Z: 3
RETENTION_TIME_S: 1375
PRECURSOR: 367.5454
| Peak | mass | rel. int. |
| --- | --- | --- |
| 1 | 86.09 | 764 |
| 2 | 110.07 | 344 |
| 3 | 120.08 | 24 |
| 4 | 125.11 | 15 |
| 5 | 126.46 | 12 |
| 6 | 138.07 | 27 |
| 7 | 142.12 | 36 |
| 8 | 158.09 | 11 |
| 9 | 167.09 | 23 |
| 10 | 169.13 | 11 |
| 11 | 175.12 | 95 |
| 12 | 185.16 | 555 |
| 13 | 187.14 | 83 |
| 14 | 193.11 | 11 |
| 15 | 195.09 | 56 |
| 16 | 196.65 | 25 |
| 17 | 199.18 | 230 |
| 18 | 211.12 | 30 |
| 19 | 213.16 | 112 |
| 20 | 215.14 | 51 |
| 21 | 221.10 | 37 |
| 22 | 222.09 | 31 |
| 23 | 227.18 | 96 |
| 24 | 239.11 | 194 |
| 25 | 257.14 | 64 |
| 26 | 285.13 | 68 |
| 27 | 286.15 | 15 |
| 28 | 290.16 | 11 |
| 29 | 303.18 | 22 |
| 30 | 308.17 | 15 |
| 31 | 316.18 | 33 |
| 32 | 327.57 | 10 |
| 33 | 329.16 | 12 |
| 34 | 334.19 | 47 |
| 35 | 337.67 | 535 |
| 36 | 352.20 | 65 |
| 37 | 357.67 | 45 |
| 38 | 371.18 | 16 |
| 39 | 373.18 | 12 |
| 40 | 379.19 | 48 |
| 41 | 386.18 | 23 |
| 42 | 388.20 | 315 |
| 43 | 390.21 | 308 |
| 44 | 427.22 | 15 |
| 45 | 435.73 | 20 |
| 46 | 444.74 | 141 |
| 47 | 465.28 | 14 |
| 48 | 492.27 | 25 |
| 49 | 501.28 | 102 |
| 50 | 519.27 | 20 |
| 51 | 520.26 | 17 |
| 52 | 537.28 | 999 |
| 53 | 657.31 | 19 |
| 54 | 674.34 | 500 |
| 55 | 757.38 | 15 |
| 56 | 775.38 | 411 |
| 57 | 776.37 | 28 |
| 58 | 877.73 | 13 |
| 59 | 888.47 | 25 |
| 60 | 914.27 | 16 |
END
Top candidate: VLLTHFSQR
Confidence: secure, 99%
Mods: none | Molecular formula: C50H81N15O13 | Monoisotopic mass: 1099.6138 Da | Mass error: +0.5 ppm | Share of listed intensity explained: 82% | Cleavages seen: 8 of 8 | From protein: ribonuclease Z (SMACR_05302, A0A8S9A0I5) | Position in protein: 1032-1040 | Species: Sordaria macrospora
Identified fragments: 537.28 [y4], 185.16 [a2], 337.67 [y5²⁺], 674.34 [y5], 775.38 [y6], 110.07 [imm(H)], 388.20 [y6²⁺], 390.21 [y3], 199.18 [internal LL-CO], 239.11 [internal TH], 444.74 [y7²⁺], 213.16 [b2], 501.28 [y8²⁺], 227.18 [internal LL], 175.12 [y1], 187.14 [internal LT-CO], 285.13 [internal HF], 352.20 [internal LTH], 257.14 [internal HF-CO], 215.14 [internal LT], 379.19 [y6-H2O²⁺], 334.19 [internal LTH-H2O], 221.10 [internal TH-H2O], 211.12 [internal TH-CO], 492.27 [y8-H2O²⁺], 888.47 [y7], 120.08 [imm(F)], 386.18 [internal THF], 303.18 [y2], 435.73 [y7-H2O²⁺], 657.31 [y5-NH3], 520.26 [y4-NH3], 757.38 [y6-H2O], 286.15 [y2-NH3], 465.28 [internal LLTH], 329.16 [y5-NH3²⁺], 373.18 [y3-NH3], 158.09 [y1-NH3]

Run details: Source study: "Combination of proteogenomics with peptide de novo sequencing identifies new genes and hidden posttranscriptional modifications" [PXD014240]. Sample source (organism): Sordaria macrospora. Sample details: strain: R19027 (wild type); genotype: wild type; genome: PRJNA391581; material: mycelium; time: 7 days; medium: BMM liquid medium; method: trypsin digestion, pH 8. Proteolysis was carried out with trypsin.